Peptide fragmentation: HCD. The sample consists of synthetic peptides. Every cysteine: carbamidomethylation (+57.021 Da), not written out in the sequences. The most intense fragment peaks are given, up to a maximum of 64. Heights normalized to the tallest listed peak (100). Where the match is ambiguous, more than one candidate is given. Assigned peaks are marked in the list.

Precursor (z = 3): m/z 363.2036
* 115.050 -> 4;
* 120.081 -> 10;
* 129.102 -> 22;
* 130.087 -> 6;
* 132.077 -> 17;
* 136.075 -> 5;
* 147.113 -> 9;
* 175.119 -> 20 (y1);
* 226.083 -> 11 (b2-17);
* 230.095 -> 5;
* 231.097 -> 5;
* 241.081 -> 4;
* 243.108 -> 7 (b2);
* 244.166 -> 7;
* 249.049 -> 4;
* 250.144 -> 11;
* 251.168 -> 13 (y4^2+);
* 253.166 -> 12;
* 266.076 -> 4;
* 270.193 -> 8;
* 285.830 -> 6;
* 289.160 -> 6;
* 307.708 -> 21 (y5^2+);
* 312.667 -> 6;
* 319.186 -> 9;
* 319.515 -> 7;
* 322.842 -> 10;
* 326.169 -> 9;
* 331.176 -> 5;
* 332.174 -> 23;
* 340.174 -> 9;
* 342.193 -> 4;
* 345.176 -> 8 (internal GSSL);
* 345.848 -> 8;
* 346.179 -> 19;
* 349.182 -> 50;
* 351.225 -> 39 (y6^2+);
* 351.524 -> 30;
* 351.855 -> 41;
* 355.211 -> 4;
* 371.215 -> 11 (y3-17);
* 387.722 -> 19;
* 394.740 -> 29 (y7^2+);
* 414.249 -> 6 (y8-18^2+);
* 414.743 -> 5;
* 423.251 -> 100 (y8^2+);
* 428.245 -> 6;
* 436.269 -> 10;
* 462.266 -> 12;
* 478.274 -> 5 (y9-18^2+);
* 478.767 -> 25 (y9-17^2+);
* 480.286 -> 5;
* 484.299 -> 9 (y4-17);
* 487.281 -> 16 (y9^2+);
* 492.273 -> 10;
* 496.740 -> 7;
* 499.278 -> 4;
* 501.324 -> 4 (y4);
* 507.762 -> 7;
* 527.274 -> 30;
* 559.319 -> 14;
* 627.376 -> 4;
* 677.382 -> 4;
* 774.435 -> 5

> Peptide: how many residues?
Number of residues: 10.

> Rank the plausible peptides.
  NQGSSLLGRR [confident, 99%]

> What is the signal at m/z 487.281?
What appears at m/z 487.281 is y9^2+, namely the last 9 residues (QGSSLLGRR), charge 2+.

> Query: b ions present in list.
b2.

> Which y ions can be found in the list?
y1, y4, y5, y6, y7, y8 and y9.